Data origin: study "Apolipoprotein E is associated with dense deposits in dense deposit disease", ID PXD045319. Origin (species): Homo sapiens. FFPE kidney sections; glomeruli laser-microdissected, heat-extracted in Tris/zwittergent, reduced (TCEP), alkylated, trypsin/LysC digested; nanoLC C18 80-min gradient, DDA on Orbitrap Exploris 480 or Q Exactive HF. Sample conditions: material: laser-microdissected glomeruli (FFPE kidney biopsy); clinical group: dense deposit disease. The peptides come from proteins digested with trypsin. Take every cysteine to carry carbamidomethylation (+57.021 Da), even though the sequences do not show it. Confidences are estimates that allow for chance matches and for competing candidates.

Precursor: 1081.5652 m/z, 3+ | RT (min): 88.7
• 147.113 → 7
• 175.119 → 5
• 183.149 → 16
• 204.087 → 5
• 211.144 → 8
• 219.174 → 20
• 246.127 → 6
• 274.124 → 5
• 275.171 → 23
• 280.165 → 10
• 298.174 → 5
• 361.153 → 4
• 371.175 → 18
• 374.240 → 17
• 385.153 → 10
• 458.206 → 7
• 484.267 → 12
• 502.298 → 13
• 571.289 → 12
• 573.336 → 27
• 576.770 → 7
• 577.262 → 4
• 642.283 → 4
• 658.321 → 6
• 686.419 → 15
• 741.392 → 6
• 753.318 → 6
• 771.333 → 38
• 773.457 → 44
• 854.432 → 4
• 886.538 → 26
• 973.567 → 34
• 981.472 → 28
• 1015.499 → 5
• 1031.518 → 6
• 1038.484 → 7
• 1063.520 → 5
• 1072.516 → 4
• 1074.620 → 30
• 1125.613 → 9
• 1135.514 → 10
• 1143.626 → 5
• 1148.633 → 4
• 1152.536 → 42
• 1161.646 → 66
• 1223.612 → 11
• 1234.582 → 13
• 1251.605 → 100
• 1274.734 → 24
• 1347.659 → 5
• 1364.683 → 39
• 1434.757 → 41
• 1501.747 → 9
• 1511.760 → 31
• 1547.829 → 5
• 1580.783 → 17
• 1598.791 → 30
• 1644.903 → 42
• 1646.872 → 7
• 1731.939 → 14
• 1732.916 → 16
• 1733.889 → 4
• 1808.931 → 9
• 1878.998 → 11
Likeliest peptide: [Gln->pyro-Glu]-QLCEKEPLGNVLFSPICLSTSLSLAQVGAK (firm)
PTMs: cyclisation to pyroglutamate on the N-terminus | Backbone bonds with an ion: 24 of 29 | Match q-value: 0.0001 | Residues the ladder does not order: Q1-C3, E4-K5, P7-L8, G28-A29
Peak annotations:
  1251.605 b11
  1161.646 y12
  773.457 y8
  1152.536 b10
  1644.903 y16
  1434.757 y14
  1364.683 b12
  771.333 b6
  973.567 y10
  1511.760 b13
  1598.791 b14
  1074.620 y11
  981.472 b8
  573.336 y6
  886.538 y9
  1274.734 y13
  275.171 y3
  371.175 internal PIC
  1580.783 b14-H2O
  374.240 y4
  183.149 internal PL-CO
  686.419 y7
  1731.939 y17
  502.298 y5
  1234.582 b11-NH3
  571.289 internal PICLS
  1878.998 y18
  1223.612 a11
  1135.514 b10-NH3
  280.165 internal SPI-H2O
  385.153 b3
  1808.931 b16
  211.144 internal PL
  458.206 internal SPIC
  147.113 y1
  1038.484 b9
  576.770 b10++
  246.127 internal LC-CO
  753.318 b6-H2O
  298.174 internal SPI
  1547.829 y15
  1347.659 b12-NH3
  274.124 internal LC
  1143.626 y12-H2O
  642.283 b5
  361.153 internal CLS